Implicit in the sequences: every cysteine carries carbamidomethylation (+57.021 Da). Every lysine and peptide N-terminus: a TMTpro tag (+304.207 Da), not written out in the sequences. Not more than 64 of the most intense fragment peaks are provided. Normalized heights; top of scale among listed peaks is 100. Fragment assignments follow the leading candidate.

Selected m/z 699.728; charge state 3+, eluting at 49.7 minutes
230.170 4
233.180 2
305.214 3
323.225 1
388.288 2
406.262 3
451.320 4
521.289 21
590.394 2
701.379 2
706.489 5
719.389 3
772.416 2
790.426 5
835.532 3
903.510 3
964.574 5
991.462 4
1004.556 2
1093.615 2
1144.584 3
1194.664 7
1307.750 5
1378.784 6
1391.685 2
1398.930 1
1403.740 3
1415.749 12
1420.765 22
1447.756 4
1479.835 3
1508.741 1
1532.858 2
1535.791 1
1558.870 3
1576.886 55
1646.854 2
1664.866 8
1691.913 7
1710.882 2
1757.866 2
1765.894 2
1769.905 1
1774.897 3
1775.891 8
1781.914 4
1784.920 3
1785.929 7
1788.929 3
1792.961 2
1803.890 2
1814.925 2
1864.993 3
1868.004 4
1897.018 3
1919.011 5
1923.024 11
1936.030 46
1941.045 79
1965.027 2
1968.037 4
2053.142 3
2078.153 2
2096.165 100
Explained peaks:
451.320,y1 +K
706.489,y3 +VR
835.532,y4 +E
964.574,y5 +E
1093.615,y6 +E
1194.664,y7 +T
1307.750,y8 +L
1378.784,y9 +A
1479.835,y10 +T
1576.886,y11 +P
1691.913,y12 +D
406.262,b1 +T
521.289,b2 +D
719.389,b4 +PT
790.426,b5 +A
903.510,b6 +L
1004.556,b7 +T
1391.685,b10 +EEE
1646.854,b12 +VR
590.394,y2-17
1558.870,y11-18
701.379,b4-18
772.416,b5-18
305.214,whole tag
Suggested sequence: TDPTALTEEEVRK
Probability correct: 0.99
Modified residues: only the fixed ones
Matched intensity: 29%
Bond coverage: 11 of 12
Source protein: Monofunctional C1-tetrahydrofolate synthase, mitochondrial (Mthfd1l, B2GUZ3)
Observed mass: 2096.162 Da
Order not shown by the fragments: V11-R12

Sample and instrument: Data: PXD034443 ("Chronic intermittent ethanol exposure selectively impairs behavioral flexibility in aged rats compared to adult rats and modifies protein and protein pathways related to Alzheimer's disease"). Species of origin: Rattus norvegicus. Young adult (8 weeks) and aged (70 weeks) rats received ethanol or water by gavage every other day ten times, then were tested for spatial memory and behavioral flexibility. Hippocampal proteomes and phosphoproteomes were compared between ethanol- and water-treated rats within each age group using TMTpro multiplexing, with one plex per age group fractionated into many runs. The sample: material: hippocampus; time: young adult (8 weeks old at start); tmt mix: ethanol gavage and water gavage rats; fraction: 16. Protein digestion was performed with trypsin. The instrument used was Q Exactive HF.